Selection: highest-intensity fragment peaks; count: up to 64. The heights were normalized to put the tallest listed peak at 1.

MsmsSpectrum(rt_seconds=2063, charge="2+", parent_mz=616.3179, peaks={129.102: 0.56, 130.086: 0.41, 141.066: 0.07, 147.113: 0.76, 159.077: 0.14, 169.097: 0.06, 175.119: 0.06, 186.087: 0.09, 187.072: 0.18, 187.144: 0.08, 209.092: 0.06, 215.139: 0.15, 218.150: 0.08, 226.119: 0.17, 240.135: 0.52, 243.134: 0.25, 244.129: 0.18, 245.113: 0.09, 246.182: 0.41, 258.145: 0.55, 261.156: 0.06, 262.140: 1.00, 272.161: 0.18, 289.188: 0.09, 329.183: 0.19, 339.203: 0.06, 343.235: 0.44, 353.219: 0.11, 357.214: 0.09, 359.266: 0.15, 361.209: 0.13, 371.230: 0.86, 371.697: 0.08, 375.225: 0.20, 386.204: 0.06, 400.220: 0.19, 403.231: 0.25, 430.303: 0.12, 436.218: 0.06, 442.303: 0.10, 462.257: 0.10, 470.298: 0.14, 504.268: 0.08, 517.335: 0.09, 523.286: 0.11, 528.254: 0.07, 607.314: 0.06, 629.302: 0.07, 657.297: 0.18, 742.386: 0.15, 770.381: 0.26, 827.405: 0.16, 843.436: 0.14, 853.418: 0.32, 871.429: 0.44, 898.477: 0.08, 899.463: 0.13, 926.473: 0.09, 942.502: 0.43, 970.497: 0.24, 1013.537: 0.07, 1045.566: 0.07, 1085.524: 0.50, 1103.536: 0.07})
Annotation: 147.113 (y1 +K) | 262.140 (y2 +D) | 361.209 (y3 +V) | 462.257 (y4 +T) | 1045.566 (y9) | 523.286 (y9++) | 187.072 (b2 +GE) | 528.254 (b5 +ANR) | 657.297 (b6 +E) | 770.381 (b7 +L) | 871.429 (b8 +T) | 436.218 (b8++) | 970.497 (b9 +V) | 1085.524 (b10 +D) | 129.102 (y1-H2O) | 130.086 (y1-NH3) | 244.129 (y2-H2O) | 245.113 (y2-NH3) | 853.418 (b8-H2O) | 159.077 (a2) | 629.302 (a6) | 742.386 (a7) | 843.436 (a8) | 942.502 (a9) | 607.314 (p-H2O++)
First choice: GEANRELTVDK (prob. 99%)
Monoisotopic mass: 1230.6204 Da
Precursor error: +0.7 ppm
Share of listed intensity explained: 50%
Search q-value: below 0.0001
Protein match: Phosphoglucosamine mutase (glmM, Q8R6A7)
Measured neutral mass: 1230.621 Da
Residues whose order the peaks leave open: G1-E2, A3-R5

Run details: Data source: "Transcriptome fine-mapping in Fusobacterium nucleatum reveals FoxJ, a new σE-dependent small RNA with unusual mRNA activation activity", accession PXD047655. Organism: Fusobacterium nucleatum subsp. nucleatum ATCC 23726. The sample: strain: ATCC 23726; material: cells; genome: NZ_CP028109.1. Proteins were proteolysed with trypsin. For these measurements the instrument was Orbitrap Fusion and fragmentation was done by HCD.